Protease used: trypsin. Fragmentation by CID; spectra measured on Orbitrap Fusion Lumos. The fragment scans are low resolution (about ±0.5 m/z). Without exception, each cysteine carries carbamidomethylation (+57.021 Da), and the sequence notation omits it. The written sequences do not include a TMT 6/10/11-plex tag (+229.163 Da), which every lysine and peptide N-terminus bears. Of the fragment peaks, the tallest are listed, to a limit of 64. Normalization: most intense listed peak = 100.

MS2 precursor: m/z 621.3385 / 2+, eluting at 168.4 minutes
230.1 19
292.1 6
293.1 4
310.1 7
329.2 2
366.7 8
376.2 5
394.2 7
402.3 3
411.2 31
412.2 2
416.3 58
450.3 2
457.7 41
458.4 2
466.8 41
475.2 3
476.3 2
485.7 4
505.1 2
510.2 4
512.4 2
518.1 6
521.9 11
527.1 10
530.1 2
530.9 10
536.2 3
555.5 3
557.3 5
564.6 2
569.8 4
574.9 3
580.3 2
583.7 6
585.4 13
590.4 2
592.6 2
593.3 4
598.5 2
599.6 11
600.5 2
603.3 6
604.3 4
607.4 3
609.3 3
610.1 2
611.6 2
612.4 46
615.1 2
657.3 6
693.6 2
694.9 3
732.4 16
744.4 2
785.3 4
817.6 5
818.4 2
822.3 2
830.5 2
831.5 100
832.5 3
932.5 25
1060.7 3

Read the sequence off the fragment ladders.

The neutral mass of the precursor (m/z 621.3385, 2+) is 1240.662 Da.

The y ions, taken from the C-terminus, build up from water plus a proton (19.018):
y2 310.1: +291.1 = a gap (could be C(+57.02) + M, or Q + Y, in either order)
y3 411.2: +101.1 = T
y4 510.2: +99.0 = V
y5 657.3: +147.1 = F
y6 785.3: +128.0 = Q
Difference between MH+ and the last y ion: 456.4 = a gap (could be A + R, or L/I + N, or Q + V, after taking off the terminal +229.16, in either order)

b ladder (N-terminus first), start = proton (1.007):
b(n) 585.4: +584.4 = residues not identified by this step
b(n) 732.4: +147.0 = F
b(n) 831.5: +99.1 = V
b(n) 932.5: +101.0 = T
b(n) 1060.7: +128.2 = Q
Step from the last b ion to MH+ less water: 163.0 = Y

So far the sequence reads [456.4 Da]QFVTQY, with masses in place of the unread parts.

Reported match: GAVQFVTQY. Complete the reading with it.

[+229.1629]-GAV accounts for the 456.4 gap (calc. 456.290).
The peptide's calculated mass is 1240.665 Da.

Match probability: 0.99
Fragment annotation: b6 = 831.5, parent-H2O++ = 612.4, y3 = 411.2, b7 = 932.5, b5 = 732.4, b4 = 585.4, y3-NH3 = 394.2, y2 = 310.1, y5 = 657.3, y2-H2O = 292.1, y4 = 510.2, y6 = 785.3, b6 isotope = 832.5, b8 = 1060.7, y3 isotope = 412.2